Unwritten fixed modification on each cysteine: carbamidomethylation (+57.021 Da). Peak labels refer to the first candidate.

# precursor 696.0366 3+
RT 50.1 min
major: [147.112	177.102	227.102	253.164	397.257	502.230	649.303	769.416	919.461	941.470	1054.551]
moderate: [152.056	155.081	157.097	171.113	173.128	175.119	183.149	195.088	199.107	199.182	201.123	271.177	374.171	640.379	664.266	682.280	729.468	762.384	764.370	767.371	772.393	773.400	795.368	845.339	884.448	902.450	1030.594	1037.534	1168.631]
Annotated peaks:
m/z 147.112: y1
m/z 397.257: y3
m/z 640.379: y6
m/z 769.416: y7
m/z 884.448: y8
m/z 941.470: y9
m/z 1054.551: y10
m/z 271.177: b2
m/z 772.393: b6
m/z 919.461: b7
m/z 1037.534: y10-17
m/z 253.164: b2-18
m/z 902.450: b7-17
m/z 171.113: internal IG
m/z 199.107: internal PE-28
m/z 227.102: internal PE
m/z 374.171: internal PEF
m/z 502.230: internal PEFQ
m/z 762.384: internal PEFQFL
First choice: [Carbamyl]-KVPEFQFLIGDEAATHLK [99%]
Mods: carbamylation on the N-terminus | Formula: C96H148N24O28 | Monoisotopic mass: 2085.0895 Da | Matched intensity: 61% | From protein: Mannose-6-phosphate isomerase (MPI, P34949) | Measured neutral mass: 2085.088 Da

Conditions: This one is from Homo sapiens. Sample details: material: lung tissue; clinical group: lung squamous cell carcinoma tumor; method: label-free LC-MS/MS, Q Exactive, basic reversed-phase fractionation; fraction: bRPLC fraction 04. Cleavage enzyme: trypsin. Which fragmentation method? HCD.